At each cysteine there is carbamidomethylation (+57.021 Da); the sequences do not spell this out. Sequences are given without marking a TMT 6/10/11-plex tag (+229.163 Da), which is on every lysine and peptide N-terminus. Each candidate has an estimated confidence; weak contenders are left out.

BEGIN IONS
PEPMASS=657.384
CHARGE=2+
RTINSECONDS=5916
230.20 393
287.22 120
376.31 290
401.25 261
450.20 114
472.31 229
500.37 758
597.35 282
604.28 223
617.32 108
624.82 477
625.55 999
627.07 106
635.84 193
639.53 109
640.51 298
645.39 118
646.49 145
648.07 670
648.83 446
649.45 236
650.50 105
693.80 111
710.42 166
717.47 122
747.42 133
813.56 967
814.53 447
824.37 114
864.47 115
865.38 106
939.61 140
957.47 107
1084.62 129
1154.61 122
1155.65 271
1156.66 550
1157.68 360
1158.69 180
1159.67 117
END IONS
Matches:
- GYFINNK, 99%
Modified residues: only the fixed ones | Elemental formula: C56[13C]8H98N12[15N]2O15 | Bonds covered: 6 of 6 | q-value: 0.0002 | Species: Homo sapiens | Measured neutral mass: 1312.753 Da | Order not fixed by the main ion series: none
What each peak is: b1 = 287.22, y1 = 376.31, b2 = 450.20, y2-18 = 472.31, b3 = 597.35, y3 = 604.28, parent-18^2 = 648.07, b4 = 710.42, y4 = 717.47, b5 = 824.37, y5 = 864.47

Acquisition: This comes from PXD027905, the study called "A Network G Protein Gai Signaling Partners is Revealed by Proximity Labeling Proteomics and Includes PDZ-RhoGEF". Origin (species): Homo sapiens. The protease used was trypsin. For these measurements the instrument was Orbitrap Fusion and fragmentation was done by CID. The fragment scans are low resolution (about ±0.5 m/z).